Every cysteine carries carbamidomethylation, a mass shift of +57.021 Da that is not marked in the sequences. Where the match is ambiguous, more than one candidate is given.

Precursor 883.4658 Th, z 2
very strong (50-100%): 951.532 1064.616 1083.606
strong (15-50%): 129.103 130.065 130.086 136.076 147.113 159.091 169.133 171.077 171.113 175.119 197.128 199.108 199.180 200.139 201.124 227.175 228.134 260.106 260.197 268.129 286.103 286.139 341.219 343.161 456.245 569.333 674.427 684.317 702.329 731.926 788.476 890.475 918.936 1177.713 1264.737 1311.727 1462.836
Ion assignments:
ion	m/z
y1 +K	147.113
y2 +L	260.197
y6	674.427
y7 +N	788.476
y8 +Y	951.532
y9 +L	1064.616
y10 +I	1177.713
y11 +S	1264.737
y13 +PT	1462.836
y13²⁺	731.926
b7	702.329
y1-H2O	129.103
y1-NH3	130.086
b2-H2O	171.077
b3-H2O	286.103
b7-H2O	684.317
PT-CO internal	171.113
PT internal	199.108
IL-CO internal	199.180
SI internal	201.124
IL internal	227.175
PTS-H2O internal	268.129
PTS internal	286.139
imm Y	136.076
Best candidate: STDPTSILYNGPFLLK, 90%
Cleavages seen: 9 of 15
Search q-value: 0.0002

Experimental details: Protease used: trypsin.